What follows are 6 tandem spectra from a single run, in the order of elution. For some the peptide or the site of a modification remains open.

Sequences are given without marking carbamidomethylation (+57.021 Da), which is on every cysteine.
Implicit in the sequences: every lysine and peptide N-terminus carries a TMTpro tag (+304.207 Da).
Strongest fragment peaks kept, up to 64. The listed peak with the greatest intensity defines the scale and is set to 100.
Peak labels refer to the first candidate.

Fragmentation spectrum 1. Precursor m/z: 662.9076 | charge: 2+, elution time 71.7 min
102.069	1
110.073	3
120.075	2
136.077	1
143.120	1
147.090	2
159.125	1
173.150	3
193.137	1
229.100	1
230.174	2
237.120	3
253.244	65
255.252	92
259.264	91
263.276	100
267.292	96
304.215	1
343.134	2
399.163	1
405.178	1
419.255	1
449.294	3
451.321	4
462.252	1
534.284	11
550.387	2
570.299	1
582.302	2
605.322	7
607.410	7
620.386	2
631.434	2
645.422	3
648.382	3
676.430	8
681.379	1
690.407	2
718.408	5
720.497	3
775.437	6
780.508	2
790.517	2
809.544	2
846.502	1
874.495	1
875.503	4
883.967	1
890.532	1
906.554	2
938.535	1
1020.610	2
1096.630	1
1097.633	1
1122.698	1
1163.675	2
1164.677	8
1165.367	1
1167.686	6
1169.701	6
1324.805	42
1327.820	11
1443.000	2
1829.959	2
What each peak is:
* 419.255 = b1
* 451.321 = y1
* 534.284 = b2
* 550.387 = y2
* 605.322 = b3
* 607.410 = y3
* 690.407 = a4
* 718.408 = b4
* 720.497 = y4
* 775.437 = b5
* 846.502 = a6
* 874.495 = b6
* 906.554 = y6
* 1324.805 = prec
Possible identities:
- NDAIGVK (medium)

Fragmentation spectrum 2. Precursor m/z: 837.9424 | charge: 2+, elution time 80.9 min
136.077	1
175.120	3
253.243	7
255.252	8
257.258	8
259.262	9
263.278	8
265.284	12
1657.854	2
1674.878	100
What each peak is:
* 136.077 = imm. Y
* 175.120 = y1
* 1674.878 = prec
Possible identities:
- QGSTMLTSQYVR (low)

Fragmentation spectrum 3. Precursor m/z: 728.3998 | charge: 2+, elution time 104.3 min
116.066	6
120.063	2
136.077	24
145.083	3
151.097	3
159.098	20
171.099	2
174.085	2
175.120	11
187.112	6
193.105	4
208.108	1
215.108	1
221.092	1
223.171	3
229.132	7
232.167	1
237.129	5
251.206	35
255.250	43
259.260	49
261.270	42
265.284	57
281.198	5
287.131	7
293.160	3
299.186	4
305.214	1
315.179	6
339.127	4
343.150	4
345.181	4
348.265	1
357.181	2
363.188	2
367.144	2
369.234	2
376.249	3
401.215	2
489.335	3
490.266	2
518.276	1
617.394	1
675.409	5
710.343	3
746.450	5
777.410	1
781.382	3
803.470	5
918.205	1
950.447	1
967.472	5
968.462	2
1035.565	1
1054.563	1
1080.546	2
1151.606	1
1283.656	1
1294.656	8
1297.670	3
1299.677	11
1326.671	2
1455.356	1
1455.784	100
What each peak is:
* 136.077 = imm. Y
* 175.120 = y1
* 287.131 = y2-NH3
* 305.214 = tag ion
* 376.249 = b1
* 489.335 = b2
* 490.266 = y4
* 675.409 = b3
* 710.343 = y6
* 746.450 = b4
* 781.382 = y7
* 803.470 = b5
* 950.447 = y8-NH3
* 967.472 = y8
* 1035.565 = b7-H2O
* 1080.546 = y9
* 1455.784 = prec
Possible identities:
- ALWAGYSVER (fairly high)
Mods: only the fixed ones | Theoretical neutral mass: 1454.7843 Da | Bond coverage: 7 of 9 | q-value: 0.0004 | Order not shown by the fragments: S7-E9

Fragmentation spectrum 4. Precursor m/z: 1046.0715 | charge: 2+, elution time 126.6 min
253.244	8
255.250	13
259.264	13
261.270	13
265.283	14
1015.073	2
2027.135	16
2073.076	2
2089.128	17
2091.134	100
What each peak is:
* 2091.134 = prec
Possible identities:
- LAVMSVDLGSESM[Oxidation]K (very low)
- LAVM[Oxidation]SVDLGSESMK (very low)
These differ only in where the modification sits.

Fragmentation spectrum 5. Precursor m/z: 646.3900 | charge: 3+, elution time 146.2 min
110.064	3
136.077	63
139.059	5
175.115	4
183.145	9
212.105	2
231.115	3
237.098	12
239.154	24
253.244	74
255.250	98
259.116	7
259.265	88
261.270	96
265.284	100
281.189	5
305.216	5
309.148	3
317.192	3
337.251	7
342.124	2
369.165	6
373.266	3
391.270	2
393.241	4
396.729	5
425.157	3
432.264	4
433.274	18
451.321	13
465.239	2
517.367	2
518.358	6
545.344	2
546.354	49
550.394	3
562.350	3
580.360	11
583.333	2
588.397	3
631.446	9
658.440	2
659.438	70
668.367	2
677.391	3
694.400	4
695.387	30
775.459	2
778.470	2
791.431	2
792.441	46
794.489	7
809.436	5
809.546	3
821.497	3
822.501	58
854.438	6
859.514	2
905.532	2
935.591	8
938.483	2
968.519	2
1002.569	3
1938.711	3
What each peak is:
* 136.077 = imm. Y
* 305.216 = tag ion
* 396.729 = y4++
* 433.274 = b1
* 451.321 = y1
* 518.358 = a2
* 546.354 = b2
* 562.350 = y2-H2O
* 580.360 = y2
* 631.446 = a3
* 659.438 = b3
* 677.391 = y3-H2O
* 695.387 = y3
* 792.441 = y4
* 822.501 = b4
* 905.532 = y5
* 935.591 = b5
* 1002.569 = y6
Possible identities:
- QLIYIPLPDEK (high)
Mods: only the fixed ones | Theoretical neutral mass: 1936.1530 Da | Bond coverage: 10 of 10 | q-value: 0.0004 | Order not shown by the fragments: none

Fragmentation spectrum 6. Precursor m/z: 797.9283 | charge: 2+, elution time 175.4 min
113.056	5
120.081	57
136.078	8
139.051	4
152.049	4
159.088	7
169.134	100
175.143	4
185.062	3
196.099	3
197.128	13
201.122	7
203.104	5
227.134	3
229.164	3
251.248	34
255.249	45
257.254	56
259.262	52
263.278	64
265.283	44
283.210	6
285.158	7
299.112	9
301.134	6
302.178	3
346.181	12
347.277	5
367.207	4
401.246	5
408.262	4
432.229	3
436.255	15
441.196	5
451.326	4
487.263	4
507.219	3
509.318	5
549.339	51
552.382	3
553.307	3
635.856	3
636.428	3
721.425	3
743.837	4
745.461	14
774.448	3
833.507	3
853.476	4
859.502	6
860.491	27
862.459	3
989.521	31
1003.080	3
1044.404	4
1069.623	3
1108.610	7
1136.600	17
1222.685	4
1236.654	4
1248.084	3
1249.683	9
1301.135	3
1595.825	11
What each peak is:
* 120.081 = imm. F
* 346.181 = y3
* 408.262 = a1
* 436.255 = b1
* 441.196 = internal PVDE
* 549.339 = b2
* 745.461 = b4
* 860.491 = b5
* 1108.610 = a7
* 1136.600 = b7
* 1249.683 = b8
Possible identities:
- MLPVDEFLPVM (high)
Mods: only the fixed ones | Theoretical neutral mass: 1593.8471 Da | Bond coverage: 6 of 10 | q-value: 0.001 | Order not shown by the fragments: P3-V4, E6-F7, P9-M11

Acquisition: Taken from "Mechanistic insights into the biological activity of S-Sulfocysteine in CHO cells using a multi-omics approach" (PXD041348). Organism(s): Cricetulus griseus. Sample conditions: run type: fraction series; strain: CHO-K1 GS; material: cells; extract: tryptic peptides, high pH reversed-phase fraction; fraction: fraction 3. Enzyme: trypsin. Spectra from timsTOF Pro.